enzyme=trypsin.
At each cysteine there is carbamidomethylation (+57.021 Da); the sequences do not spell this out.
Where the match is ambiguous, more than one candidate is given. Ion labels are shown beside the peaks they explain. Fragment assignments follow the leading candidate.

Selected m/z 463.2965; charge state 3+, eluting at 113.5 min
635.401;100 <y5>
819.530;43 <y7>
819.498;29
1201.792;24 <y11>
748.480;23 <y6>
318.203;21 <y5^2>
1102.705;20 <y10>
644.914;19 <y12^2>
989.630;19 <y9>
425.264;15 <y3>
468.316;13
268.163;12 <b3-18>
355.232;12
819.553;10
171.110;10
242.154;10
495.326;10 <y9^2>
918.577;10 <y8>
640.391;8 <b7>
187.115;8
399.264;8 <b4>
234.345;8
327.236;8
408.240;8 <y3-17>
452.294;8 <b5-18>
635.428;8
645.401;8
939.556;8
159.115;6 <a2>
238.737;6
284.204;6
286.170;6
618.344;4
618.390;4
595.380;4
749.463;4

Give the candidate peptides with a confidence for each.
VSVLAVALPLHIR
Probability: 0.99
Alternative assignments: nothing close

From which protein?
CUB domain-containing protein (D915_009191, A0A4E0R1G1), residues 171 to 183.

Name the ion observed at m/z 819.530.
The peak at m/z 819.530 is the ion y7, which here means the last 7 residues (ALPLHIR), charge 1+.